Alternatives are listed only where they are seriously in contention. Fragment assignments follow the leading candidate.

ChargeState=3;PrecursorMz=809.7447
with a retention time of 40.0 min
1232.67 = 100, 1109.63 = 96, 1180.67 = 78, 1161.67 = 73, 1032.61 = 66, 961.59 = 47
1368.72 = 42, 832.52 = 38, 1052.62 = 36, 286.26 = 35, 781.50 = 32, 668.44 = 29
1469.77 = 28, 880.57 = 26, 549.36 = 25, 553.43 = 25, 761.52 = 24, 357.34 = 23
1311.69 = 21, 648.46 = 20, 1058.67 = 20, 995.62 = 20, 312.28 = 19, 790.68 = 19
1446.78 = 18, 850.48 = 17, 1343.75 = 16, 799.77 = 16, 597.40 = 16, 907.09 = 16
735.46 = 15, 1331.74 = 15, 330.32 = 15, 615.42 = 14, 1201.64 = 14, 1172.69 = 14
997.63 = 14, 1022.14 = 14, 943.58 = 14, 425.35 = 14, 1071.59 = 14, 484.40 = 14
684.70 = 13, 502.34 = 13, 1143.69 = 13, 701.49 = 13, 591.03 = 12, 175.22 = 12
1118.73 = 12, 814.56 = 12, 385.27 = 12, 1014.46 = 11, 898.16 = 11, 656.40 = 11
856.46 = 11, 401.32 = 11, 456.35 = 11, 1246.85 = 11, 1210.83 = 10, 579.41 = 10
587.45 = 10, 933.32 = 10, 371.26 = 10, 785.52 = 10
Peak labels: y1 +R = 175.22, y2 +H = 312.28, y3 +L = 425.35, y4 +Q = 553.43, y5 +D = 668.44, y6 +I = 781.50, y7 +V = 880.57, y8 +D = 995.62, y9 +G = 1052.62, y10 +G = 1109.63, y11 +A = 1180.67, y11(2+) = 591.03, y12 +M = 1311.69, y12(2+) = 656.40, y13 +G = 1368.72, y14 +T = 1469.77, y14(2+) = 735.46, y16(2+) +TE = 850.48, y17(2+) +L = 907.09, y19(2+) +TL = 1014.46, y20(2+) +D = 1071.59, b3 +ATL = 286.26, b4 +D = 401.32, b5 +T = 502.34, b6 +L = 615.42, b21(2+) = 1058.67, y17-H2O(2+) = 898.16, b5-H2O = 484.40, b6-H2O = 597.40, a6 = 587.45
Candidates: {"ATLDTLLTETGMAGGDVIDQLHR": "99%"}
Mass error: +0.5 ppm
Matched intensity: 49%
Cleavages seen: 19 of 22
Precursor neutral mass: 2426.212 Da
Order not fixed by the main ion series: A1-L3, T8-E9

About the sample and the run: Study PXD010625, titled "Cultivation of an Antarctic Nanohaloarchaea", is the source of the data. Enzyme used for proteolysis: trypsin. Spectrometer: Orbitrap Fusion Lumos. The fragment scans are low resolution (about ±0.5 m/z).